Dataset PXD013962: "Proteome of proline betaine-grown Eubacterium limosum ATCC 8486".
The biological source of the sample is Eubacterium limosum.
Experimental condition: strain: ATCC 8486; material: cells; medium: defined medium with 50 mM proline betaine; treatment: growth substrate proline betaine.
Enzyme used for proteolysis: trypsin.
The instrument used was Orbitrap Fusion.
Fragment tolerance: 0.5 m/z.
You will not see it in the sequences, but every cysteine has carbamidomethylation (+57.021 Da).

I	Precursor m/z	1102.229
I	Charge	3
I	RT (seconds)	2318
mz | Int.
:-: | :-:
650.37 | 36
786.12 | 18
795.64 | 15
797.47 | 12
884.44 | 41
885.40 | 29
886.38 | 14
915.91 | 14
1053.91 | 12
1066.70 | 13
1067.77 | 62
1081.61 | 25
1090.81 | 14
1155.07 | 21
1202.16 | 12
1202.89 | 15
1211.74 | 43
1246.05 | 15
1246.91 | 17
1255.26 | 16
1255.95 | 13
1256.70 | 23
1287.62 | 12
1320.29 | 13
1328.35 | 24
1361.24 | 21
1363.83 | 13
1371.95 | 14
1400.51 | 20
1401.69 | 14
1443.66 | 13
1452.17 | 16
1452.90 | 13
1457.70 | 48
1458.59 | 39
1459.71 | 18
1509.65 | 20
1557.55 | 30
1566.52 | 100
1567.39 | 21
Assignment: KIETLPIPVIAAVNGFALGGGCELSM(ox)SCDIR 0.90
Modified residues: oxidation on M26 | Theoretical neutral mass: 3303.6665 Da | Explained intensity: 43% | Bond coverage: 12 of 30 | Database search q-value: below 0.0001 | Order taken from the database: K1-I7, P8-A12, V13-A17, G20-E23, I30-R31
Peaks accounted for: {"y5": 650.37, "y14(2+)": 786.12, "b7": 795.64, "y6": 797.47, "y7": 884.44, "y7 M+1": 885.40, "b23(2+)": 1155.07, "b12": 1246.91, "y24(2+)": 1255.95, "b26(2+)": 1328.35, "b27(2+)": 1371.95, "y12": 1400.51, "y12 M+1": 1401.69, "b28(2+)": 1452.17, "y13": 1457.70, "y13 M+1": 1458.59, "b29(2+)": 1509.65}